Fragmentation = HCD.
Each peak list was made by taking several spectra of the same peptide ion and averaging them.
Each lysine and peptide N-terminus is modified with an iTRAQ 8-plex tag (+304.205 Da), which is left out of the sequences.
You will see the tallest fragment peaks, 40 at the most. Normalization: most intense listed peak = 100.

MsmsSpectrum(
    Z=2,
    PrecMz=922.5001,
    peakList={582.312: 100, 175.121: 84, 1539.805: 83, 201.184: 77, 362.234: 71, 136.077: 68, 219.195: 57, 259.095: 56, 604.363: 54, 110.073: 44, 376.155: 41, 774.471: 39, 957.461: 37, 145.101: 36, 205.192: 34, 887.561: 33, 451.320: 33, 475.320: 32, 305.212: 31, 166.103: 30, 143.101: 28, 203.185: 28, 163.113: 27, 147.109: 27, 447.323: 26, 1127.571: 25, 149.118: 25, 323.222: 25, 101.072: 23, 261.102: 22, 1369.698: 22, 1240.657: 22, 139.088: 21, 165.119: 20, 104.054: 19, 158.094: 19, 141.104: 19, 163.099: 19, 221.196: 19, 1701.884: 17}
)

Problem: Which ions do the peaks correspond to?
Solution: y1 at 175.121, y4 at 582.312, y7 at 957.461, y9 at 1127.571, y10 at 1240.657, y11 at 1369.698, b1 at 362.234, b2 at 475.320, b3 at 604.363, b5 at 774.471, b6 at 887.561, y1-17 at 158.094, a2 at 447.323, internal-PYD at 376.155, imm. M at 104.054, imm. Y at 136.077, whole tag at 305.212

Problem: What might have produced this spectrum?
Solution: GLELGLPYDMLYR (very strong, 99%)

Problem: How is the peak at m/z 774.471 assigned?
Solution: The peak at m/z 774.471 is b5: the first 5 residues (GLELG), charge 1+.

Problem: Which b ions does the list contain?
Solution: b1, b2, b3, b5 and b6.

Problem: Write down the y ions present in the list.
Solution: y1, y4, y7, y9, y10 and y11.